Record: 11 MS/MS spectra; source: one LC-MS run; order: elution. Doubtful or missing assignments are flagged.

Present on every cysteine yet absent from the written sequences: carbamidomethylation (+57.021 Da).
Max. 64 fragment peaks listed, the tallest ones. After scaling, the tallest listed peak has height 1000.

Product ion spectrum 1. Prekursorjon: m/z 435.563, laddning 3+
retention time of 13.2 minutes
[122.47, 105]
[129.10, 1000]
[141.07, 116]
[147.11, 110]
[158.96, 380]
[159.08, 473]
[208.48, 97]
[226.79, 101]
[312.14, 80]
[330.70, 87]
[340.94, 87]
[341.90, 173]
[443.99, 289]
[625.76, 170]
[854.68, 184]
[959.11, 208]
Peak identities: nothing assigned
Top candidate: unknown

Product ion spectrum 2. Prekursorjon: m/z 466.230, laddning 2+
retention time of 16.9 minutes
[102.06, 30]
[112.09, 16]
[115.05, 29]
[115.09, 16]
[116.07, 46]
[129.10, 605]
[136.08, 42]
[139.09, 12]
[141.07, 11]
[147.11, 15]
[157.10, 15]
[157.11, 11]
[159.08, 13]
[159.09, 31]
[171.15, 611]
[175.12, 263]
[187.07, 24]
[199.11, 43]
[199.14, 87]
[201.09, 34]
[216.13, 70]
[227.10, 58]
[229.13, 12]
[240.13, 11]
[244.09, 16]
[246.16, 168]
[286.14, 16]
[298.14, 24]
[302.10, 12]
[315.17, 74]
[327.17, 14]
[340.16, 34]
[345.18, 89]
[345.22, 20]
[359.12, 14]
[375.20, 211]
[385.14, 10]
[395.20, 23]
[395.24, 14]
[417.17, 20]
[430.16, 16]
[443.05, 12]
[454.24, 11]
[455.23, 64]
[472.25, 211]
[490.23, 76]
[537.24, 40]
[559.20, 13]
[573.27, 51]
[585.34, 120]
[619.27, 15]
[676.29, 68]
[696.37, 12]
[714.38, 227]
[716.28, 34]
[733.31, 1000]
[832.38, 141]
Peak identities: nothing assigned
Top candidate: no peptide assigned

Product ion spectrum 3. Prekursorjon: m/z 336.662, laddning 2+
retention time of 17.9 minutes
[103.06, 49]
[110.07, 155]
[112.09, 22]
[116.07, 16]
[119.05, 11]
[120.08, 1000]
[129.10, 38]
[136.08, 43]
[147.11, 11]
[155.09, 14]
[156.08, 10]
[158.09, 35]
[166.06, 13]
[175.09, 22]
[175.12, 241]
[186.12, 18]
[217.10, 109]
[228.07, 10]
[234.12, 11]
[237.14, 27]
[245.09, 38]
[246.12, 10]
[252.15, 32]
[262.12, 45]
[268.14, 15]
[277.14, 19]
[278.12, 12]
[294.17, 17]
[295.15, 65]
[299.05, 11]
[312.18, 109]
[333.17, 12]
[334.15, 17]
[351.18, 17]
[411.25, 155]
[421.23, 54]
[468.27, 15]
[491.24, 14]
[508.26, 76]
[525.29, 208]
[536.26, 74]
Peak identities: nothing assigned
Top candidate: no confident match

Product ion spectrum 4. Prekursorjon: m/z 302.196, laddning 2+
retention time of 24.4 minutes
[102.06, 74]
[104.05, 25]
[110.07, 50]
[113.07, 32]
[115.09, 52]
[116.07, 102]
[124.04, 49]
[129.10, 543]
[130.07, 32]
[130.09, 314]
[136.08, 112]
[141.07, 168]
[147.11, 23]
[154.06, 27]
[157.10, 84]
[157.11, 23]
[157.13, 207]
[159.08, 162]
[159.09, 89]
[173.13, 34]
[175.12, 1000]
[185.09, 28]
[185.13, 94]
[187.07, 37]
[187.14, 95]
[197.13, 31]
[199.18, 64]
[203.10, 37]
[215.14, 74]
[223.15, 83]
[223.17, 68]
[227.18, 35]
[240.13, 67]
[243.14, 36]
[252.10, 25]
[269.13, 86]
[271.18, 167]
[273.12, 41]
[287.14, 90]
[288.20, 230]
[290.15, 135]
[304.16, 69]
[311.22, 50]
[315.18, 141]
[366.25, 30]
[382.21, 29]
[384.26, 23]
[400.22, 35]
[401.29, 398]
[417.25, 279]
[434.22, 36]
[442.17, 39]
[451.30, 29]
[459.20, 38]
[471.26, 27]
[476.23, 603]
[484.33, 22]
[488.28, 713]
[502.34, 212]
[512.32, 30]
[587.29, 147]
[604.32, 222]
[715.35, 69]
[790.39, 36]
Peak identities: nothing assigned
Top candidate: no confident match

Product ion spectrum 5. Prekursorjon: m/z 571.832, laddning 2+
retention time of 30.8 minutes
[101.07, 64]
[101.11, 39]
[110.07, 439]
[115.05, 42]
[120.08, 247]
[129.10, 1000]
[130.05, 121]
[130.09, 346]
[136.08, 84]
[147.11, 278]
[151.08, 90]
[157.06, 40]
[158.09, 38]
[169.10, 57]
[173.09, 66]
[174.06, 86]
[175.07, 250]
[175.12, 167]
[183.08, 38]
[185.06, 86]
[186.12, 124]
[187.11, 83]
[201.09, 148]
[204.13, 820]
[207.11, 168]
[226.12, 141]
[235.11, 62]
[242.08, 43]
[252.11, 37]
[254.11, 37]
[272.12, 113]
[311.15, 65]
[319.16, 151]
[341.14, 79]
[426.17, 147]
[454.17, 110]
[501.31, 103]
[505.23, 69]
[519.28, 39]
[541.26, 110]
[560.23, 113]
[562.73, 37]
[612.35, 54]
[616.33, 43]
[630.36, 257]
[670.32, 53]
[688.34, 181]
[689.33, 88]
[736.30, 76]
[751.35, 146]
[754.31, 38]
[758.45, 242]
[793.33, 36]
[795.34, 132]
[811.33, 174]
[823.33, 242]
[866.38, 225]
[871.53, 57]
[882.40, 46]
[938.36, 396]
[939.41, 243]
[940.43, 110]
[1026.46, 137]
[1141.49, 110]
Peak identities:
* 101.11 = Imm-K
* 158.09 = y(1)-17
* 173.09 = a(2)
* 175.12 = y(1)
* 183.08 = b(2)-18
* 201.09 = b(2)
* 254.11 = b(3)-18
* 272.12 = b(3)
* 501.31 = y(5)
* 612.35 = y(6)-18
* 630.36 = y(6)
* 758.45 = y(7)
* 871.53 = y(8)
Top candidate: EAALKEAAALR (good)
Backbone bonds with an ion: 6 of 10; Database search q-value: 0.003; Stretches of unproven order: E1-A2, A7-L10

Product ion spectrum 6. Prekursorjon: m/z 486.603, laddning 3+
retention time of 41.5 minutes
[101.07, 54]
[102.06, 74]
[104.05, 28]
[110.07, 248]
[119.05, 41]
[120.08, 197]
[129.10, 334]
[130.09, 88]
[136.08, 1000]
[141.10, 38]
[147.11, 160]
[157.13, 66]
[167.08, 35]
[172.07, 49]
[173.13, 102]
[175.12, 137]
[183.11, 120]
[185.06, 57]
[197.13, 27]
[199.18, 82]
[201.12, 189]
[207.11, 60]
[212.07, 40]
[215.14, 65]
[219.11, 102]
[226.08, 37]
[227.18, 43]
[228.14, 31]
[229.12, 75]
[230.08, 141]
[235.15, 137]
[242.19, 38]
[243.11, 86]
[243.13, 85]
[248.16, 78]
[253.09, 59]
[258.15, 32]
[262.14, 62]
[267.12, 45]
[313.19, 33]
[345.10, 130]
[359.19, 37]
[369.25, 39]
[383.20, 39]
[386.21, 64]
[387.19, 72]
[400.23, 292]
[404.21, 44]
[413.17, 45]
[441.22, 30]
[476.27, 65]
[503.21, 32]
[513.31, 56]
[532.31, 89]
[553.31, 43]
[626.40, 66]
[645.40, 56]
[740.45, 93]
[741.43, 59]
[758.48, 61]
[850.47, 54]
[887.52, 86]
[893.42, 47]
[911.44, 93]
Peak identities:
* 101.07 = Imm-Q
* 102.06 = Imm-E
* 129.10 = y(1)-18
* 130.09 = y(1)-17
* 147.11 = y(1)
* 201.12 = a(2)
* 229.12 = b(2)
* 258.15 = y(2)-18
* 386.21 = y(3)-18
* 387.19 = y(3)-17
* 404.21 = y(3)
* 532.31 = y(4)
* 645.40 = y(5)
* 758.48 = y(6)
* 887.52 = y(7)
Top candidate: LDNDIELLKQEK (firm)
Backbone bonds with an ion: 7 of 11; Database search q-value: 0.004; Stretches of unproven order: L1-D2, N3-I5, Q10-E11

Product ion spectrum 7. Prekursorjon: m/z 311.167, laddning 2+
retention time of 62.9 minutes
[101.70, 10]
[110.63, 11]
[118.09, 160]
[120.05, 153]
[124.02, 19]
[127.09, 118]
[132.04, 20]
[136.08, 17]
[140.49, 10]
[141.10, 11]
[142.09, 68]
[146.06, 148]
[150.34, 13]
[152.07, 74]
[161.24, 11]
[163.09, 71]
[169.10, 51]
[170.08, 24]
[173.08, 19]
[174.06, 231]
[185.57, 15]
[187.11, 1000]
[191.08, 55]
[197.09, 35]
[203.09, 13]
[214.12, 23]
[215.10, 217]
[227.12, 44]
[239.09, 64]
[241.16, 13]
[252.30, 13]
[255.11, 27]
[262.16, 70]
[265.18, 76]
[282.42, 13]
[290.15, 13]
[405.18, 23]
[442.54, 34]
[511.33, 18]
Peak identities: nothing assigned
Top candidate: unknown

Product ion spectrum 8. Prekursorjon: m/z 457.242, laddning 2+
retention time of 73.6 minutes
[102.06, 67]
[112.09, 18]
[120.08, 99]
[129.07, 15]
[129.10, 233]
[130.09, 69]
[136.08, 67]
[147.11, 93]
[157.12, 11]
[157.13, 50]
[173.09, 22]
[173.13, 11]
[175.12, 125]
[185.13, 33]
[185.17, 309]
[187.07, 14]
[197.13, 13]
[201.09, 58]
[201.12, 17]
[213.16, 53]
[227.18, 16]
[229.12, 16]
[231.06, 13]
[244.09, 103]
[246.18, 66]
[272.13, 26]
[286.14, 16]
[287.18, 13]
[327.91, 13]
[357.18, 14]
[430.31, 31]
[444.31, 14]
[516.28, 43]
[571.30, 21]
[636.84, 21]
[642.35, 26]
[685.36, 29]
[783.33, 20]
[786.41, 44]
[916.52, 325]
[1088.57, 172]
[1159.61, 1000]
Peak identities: nothing assigned
Top candidate: none found

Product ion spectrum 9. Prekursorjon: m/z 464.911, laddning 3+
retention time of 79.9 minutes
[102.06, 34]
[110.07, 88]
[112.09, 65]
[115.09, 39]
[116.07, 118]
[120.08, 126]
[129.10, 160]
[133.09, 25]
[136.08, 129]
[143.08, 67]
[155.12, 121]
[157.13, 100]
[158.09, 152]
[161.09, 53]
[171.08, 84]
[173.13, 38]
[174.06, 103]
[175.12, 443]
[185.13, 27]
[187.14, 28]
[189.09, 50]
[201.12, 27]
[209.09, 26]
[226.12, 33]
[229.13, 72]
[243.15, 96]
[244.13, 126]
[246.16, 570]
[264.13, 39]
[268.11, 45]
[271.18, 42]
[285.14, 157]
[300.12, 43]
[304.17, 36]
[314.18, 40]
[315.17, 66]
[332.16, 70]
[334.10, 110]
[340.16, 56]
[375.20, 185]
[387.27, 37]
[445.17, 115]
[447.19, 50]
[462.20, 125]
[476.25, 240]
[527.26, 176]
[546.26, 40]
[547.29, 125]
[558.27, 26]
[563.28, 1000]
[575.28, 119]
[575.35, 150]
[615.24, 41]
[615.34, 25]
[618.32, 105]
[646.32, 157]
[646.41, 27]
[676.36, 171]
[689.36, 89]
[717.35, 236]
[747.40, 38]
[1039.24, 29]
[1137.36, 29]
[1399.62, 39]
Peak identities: nothing assigned
Top candidate: unidentified

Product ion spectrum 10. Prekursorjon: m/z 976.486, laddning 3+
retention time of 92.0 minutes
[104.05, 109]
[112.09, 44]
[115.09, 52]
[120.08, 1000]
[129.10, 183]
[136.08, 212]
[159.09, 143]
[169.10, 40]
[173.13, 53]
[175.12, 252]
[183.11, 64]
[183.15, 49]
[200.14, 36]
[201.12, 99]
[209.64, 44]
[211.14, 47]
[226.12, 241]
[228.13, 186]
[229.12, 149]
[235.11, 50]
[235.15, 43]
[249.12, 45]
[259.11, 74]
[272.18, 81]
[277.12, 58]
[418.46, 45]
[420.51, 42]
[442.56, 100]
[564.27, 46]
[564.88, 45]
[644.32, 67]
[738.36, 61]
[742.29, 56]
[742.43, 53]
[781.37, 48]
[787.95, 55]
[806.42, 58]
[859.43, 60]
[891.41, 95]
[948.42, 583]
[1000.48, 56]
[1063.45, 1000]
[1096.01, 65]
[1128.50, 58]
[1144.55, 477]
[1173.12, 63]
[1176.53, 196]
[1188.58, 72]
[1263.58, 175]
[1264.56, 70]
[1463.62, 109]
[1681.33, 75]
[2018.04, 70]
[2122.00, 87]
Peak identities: nothing assigned
Top candidate: none found

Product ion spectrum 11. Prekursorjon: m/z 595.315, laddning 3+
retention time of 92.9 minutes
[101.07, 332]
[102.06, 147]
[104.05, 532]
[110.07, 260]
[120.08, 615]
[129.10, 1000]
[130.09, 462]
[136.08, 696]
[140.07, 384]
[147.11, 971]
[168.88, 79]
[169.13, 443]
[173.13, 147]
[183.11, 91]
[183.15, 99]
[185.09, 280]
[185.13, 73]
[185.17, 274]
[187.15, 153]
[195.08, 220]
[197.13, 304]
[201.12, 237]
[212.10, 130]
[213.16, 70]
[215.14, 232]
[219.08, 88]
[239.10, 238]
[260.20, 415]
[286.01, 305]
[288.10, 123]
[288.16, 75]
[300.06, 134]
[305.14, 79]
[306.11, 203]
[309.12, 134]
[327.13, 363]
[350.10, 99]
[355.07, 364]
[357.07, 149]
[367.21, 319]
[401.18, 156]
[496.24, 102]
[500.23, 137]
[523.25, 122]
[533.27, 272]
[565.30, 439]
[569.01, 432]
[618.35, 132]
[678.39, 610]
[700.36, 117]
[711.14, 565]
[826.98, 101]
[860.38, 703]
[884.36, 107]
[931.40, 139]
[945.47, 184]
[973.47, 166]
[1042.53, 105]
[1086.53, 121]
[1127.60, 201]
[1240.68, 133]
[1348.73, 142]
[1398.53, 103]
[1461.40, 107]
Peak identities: nothing assigned
Top candidate: unidentified

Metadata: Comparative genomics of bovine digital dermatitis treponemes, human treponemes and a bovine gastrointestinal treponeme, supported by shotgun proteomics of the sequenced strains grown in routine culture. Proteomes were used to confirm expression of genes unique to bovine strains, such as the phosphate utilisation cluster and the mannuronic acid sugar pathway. Cell pellets lysed in SDS/DTT with heating and sonication, FASP digestion with trypsin, desalted; nanoLC on a 50 cm C18 column with a 90 min gradient; Q Exactive data-dependent top-10 HCD. Sample details: organism: Treponema sp. T19; material: cell pellet. For digestion, trypsin was used. Run on Q Exactive.